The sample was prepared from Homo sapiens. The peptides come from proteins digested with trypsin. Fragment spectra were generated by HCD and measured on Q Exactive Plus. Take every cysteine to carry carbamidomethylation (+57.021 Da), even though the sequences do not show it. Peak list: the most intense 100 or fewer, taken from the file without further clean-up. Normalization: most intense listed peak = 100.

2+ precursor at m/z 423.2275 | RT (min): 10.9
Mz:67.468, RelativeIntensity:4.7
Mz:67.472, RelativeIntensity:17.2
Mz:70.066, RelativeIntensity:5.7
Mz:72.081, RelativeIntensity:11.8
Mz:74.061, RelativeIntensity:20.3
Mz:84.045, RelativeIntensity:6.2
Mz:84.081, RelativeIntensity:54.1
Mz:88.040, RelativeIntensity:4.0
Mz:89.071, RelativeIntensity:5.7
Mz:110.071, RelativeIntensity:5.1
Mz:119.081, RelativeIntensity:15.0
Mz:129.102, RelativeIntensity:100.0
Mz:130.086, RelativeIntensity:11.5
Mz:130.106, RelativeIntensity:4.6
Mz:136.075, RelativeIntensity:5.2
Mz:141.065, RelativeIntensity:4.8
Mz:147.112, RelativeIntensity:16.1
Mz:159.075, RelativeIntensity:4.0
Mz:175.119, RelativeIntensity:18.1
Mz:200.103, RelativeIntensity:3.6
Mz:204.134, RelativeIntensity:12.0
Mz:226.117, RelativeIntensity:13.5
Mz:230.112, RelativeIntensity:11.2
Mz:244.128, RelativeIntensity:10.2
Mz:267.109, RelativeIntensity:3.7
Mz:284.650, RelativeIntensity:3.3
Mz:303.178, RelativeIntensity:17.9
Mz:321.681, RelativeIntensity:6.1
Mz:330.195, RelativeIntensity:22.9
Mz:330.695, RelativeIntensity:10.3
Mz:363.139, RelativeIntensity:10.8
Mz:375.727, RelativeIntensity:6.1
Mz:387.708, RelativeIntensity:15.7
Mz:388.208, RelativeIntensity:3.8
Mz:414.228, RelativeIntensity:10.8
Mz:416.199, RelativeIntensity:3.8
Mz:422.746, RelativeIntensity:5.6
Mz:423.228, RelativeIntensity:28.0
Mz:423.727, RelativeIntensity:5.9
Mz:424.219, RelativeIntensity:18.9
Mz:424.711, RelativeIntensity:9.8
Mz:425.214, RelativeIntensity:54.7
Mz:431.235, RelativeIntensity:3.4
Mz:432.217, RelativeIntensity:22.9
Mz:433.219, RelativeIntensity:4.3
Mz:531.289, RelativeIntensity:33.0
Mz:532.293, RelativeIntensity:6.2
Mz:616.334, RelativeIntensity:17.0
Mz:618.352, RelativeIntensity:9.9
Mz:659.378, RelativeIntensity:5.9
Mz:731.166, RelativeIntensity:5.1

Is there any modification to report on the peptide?
Modifications to report: none.

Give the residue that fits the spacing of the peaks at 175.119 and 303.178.
The match is glutamine (Q): gap 128.059, residue mass 128.059.

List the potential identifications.
ADKVEQR
P(correct): 99%

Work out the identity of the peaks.
72.081 = imm(V), 84.045 = imm(E-H2O), 84.081 = imm(K-NH3), 88.040 = imm(D), 159.075 = a_2, 175.119 = y_1, 303.178 = y_2, 321.681 = y_5-NH3^2+, 330.195 = y_5^2+, 330.695 = y_5^2+ isotope, 387.708 = y_6^2+, 388.208 = y_6^2+ isotope, 423.228 = parent^2+, 423.727 = parent^2+ isotope, 432.217 = y_3, 433.219 = y_3 isotope, 531.289 = y_4, 532.293 = y_4 isotope, 659.378 = y_5

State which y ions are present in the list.
y1, y2, y3, y4, y5 and y6.